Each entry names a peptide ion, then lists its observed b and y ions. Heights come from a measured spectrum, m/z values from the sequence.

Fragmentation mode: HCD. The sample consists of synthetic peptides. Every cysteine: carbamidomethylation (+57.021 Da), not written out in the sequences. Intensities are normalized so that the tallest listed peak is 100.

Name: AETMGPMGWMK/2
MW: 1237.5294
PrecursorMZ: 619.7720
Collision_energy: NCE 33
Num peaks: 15
147.113 18 y1
201.087 50 b2
278.153 11 y2
302.135 33 b3
375.177 5 y6^2
403.688 3 y7^2
464.233 8 y3
469.208 1 y8^2
490.197 1 b5
521.254 19 y4
652.295 5 y5
749.347 37 y6
806.369 100 y7
937.409 31 y8
1038.457 36 y9

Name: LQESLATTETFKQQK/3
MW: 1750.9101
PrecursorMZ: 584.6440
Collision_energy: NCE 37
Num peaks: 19
147.113 43 y1
242.150 100 b2
275.171 19 y2
371.193 11 b3
390.224 6 y6^2
403.230 29 y3
505.269 34 y8^2
531.325 51 y4
555.793 30 y9^2
591.312 49 y10^2
647.854 6 y11^2
678.393 45 y5
691.370 14 y12^2
755.891 6 y13^2
779.441 77 y6
908.484 57 y7
1009.531 67 y8
1110.579 69 y9
1181.616 48 y10

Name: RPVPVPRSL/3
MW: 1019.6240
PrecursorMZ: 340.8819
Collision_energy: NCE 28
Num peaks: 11
132.102 4 y1
219.134 1 y2
225.645 3 b4^2
236.648 4 y4^2
254.161 15 b2
353.230 100 b3
375.235 2 y3
472.288 83 y4
549.351 1 b5
571.356 3 y5
668.409 4 y6

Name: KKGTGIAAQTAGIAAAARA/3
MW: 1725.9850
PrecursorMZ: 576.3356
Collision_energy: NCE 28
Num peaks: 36
129.102 10 b2^2
246.156 2 y2
257.197 2 b2
265.656 2 y6^2
317.193 7 y3
322.198 2 y7^2
328.708 1 b7^2
364.227 4 b8^2
386.227 1 y9^2
388.230 20 y4
415.266 1 b4
428.256 12 b9^2
436.751 1 y10^2
459.267 48 y5
472.288 1 b5
478.780 18 b10^2
514.298 23 b11^2
530.305 100 y6
542.809 27 b12^2
599.351 29 b13^2
634.870 15 b14^2
643.389 18 y7
656.409 11 b7
670.388 5 b15^2
700.410 85 y8
705.907 2 b16^2
727.446 12 b8
771.447 29 y9
799.952 2 y18^2
855.505 10 b9
872.495 19 y10
956.552 4 b10
1000.553 2 y11
1027.589 2 b11
1084.611 8 b12
1197.695 1 b13

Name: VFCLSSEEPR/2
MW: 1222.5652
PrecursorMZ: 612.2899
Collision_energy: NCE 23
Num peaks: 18
175.119 1 y1
247.144 34 b2
272.172 22 y2
401.214 8 y3
407.175 54 b3
489.221 72 y8^2
520.259 12 b4
530.257 8 y4
562.756 31 y9^2
607.291 6 b5
617.289 29 y5
694.323 1 b6
704.321 90 y6
817.405 64 y7
823.365 2 b7
952.408 5 b8
977.436 100 y8
1124.504 5 y9

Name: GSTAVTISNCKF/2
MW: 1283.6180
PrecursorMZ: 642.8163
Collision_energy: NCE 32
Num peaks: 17
145.061 3 b2
166.086 7 y1
246.108 9 b3
294.181 18 y2
317.146 34 b4
416.214 12 b5
435.213 1 y7^2
454.212 22 y3
517.262 4 b6
560.277 2 b11^2
568.255 15 y4
655.287 62 y5
768.371 32 y6
869.419 100 y7
968.487 41 y8
1039.524 16 y9
1140.572 3 y10